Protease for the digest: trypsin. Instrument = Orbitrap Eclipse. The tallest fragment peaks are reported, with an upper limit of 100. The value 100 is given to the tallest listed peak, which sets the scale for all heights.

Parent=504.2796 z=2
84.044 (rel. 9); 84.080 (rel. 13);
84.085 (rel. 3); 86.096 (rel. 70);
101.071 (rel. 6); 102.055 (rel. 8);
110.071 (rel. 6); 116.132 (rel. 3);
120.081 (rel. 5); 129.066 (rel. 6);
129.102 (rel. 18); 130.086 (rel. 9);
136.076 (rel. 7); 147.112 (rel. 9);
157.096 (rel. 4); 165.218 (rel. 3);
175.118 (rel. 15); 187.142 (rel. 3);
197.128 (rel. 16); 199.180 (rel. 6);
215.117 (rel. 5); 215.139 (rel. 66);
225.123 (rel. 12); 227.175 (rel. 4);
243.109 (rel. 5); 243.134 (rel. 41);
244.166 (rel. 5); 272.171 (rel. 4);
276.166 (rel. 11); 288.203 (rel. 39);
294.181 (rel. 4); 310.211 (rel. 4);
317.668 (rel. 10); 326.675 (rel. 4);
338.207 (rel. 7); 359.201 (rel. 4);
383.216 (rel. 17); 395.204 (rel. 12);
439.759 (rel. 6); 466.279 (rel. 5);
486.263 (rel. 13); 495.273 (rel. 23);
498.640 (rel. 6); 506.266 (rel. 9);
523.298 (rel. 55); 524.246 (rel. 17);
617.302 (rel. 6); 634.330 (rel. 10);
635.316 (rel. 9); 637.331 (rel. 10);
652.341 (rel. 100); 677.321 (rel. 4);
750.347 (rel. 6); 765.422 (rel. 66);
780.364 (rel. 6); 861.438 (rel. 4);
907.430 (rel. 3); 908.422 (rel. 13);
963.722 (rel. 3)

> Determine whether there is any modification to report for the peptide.
No modification to report.

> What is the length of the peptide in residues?
A total of 8 residues.

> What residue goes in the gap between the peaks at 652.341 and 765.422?
For a gap of 113.081, the match is leucine or isoleucine (L/I), with residue mass 113.084.

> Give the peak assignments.
84.044 imm E-H2O, 84.080 imm K-NH3, 86.096 imm L/I, 102.055 a1, 129.102 y1-H2O, 130.086 y1-NH3, 136.076 imm Y, 147.112 y1, 199.180 internal LI-CO, 215.139 a2, 225.123 b2-H2O, 227.175 internal LI, 243.134 b2, 317.668 y5-H2O²⁺, 326.675 y5²⁺, 338.207 b3-H2O, 383.216 y6²⁺, 439.759 y7²⁺, 466.279 y3, 495.273 precursor-H2O²⁺, 506.266 y4-NH3, 523.298 y4, 634.330 y5-H2O, 635.316 y5-NH3, 652.341 y5, 765.422 y6, 861.438 b7

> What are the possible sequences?
1. ELIEGYRK | 99%

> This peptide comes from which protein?
Calcium-dependent protein kinase 1 (CDPK3, A0A125YQG4), residues 405 to 412.

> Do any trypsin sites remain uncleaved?
1, C-terminal to R7.